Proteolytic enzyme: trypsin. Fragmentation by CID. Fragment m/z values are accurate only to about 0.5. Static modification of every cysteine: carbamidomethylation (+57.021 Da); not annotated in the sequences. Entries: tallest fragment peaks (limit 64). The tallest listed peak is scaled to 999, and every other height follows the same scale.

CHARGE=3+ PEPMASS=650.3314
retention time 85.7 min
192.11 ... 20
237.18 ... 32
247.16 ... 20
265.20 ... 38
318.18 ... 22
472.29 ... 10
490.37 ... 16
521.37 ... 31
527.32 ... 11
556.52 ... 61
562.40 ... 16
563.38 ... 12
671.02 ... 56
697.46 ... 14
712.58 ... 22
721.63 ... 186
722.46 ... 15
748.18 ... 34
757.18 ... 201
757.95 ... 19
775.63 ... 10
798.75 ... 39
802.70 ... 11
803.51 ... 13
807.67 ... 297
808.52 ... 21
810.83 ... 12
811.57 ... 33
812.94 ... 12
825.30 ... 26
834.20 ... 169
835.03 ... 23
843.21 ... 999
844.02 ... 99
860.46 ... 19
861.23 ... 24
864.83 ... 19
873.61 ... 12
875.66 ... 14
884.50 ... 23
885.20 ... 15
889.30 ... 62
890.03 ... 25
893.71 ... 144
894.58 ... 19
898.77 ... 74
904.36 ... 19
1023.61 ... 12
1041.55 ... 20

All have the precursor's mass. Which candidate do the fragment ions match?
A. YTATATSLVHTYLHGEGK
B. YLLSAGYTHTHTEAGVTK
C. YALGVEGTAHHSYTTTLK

The peptide is YTATATSLVHTYLHGEGK (A).

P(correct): 0.99
Fragment assignments:
521.37 y9++
671.02 y12++ +SLV
721.63 y13++ +T
757.18 y14++ +A
807.67 y15++ +T
843.21 y16++ +A
893.71 y17++ +T
265.20 b2 +YT
834.20 y16-H2O++
884.50 y17-H2O++
247.16 b2-H2O
318.18 b3-H2O
237.18 a2